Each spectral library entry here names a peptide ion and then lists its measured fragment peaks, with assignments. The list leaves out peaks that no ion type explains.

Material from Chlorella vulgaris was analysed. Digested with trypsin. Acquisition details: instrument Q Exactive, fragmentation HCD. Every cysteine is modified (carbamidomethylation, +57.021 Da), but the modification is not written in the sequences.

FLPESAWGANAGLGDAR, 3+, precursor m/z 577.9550
102.0555 11 E immonium; 120.0808 100 F immonium
158.0921 11 y1-NH3; 159.0917 13 W immonium
175.1191 32 y1; 233.1644 35 a2
246.1561 61 y2; 261.1593 13 b2
296.1235 8 int(PES-H2O); 314.1350 11 int(PES)
418.2036 26 y4; 531.2869 10 y5
588.3103 39 y6; 659.3542 11 y7
773.4020 14 y8; 901.4374 14 y10
Confidence in the match: near certain

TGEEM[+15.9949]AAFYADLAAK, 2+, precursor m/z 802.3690
102.0556 44 E immonium; 120.0808 100 F immonium
129.1023 70 y1-H2O; 130.0864 33 y1-NH3
136.0757 87 Y immonium; 147.1127 50 y1
159.0767 40 b2; 218.1493 26 y2
270.1104 11 b3-H2O; 288.1191 20 b3
289.1874 19 y3; 402.2682 20 y4
417.1658 11 b4; 512.2523 21 y10-NH3 2+
751.3883 33 y7; 898.4687 44 y8
969.5010 41 y9; 1040.5514 40 y10
Confidence in the match: near certain

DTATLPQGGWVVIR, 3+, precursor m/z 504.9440
101.0712 26 Q immonium; 155.0813 16 int(TA-H2O)
158.0928 11 y1-NH3; 159.0911 45 W immonium
173.0917 19 int(TA); 175.1187 51 y1
189.0867 62 a2; 198.1228 16 int(PQ-CO)
199.0711 47 b2-H2O; 217.0814 36 b2
226.1182 46 int(PQ); 270.1081 27 b3-H2O
271.1755 13 y2-NH3; 283.1407 14 int(PQG)
288.1181 10 b3; 288.2024 20 y2
301.1293 11 int(GGW); 340.1602 12 int(PQGG)
371.1547 53 b4-H2O; 387.2705 59 y3
389.1678 15 b4; 484.2388 22 b5-H2O
486.3389 68 y4; 497.7789 19 y9-NH3 2+
672.4184 21 y5; 729.4333 16 y6
786.4609 100 y7; 897.4872 17 y8-NH3
914.5235 23 y8; 1011.5700 28 y9
Confidence in the match: near certain

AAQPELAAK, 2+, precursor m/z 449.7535
101.0714 100 Q immonium; 102.0555 11 E immonium
115.0869 50 a2; 129.1025 30 y1-H2O
130.0864 18 y1-NH3; 143.0817 42 b2
147.1129 26 y1; 218.1500 17 y2
271.1400 7 b3; 289.1872 21 y3
340.1873 19 int(PEL); 369.7115 20 y7-H2O 2+
402.2729 17 y4; 411.2247 13 int(PELA)
482.2627 10 int(PELAA); 513.3038 5 y5-H2O
531.3145 8 y5; 628.3671 81 y6
738.4110 5 y7-H2O; 739.4039 14 y7-NH3
Confidence in the match: near certain